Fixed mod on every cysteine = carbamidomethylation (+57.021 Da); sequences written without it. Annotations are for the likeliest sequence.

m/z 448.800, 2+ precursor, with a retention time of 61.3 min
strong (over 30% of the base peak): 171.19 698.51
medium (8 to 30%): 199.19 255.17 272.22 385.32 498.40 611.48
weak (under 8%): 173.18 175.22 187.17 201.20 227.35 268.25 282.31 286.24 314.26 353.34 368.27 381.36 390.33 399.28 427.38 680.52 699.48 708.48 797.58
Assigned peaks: 175.22 is y1 | 272.22 is y2 | 385.32 is y3 | 498.40 is y4 | 611.48 is y5 | 698.51 is y6 | 797.58 is y7 | 199.19 is b2 | 286.24 is b3 | 399.28 is b4 | 255.17 is y2-NH3 | 680.52 is y6-H2O | 268.25 is b3-H2O | 381.36 is b4-H2O | 171.19 is a2 | 699.48 is y6+i
Peptide call: VVSLIIPR - secure, 99%
Explained intensity: 90%
Observed mass: 895.585 Da
Residues the ladder does not order: none

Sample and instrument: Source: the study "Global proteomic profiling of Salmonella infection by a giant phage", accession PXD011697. Recorded for this sample: organism: Salmonella enterica serovar Typhimurium; material: cells; medium: M9CA medium with glucose. Protease: trypsin. Acquisition was done on Orbitrap Fusion Lumos. Low-resolution MS/MS; allow 0.5 m/z on fragment masses.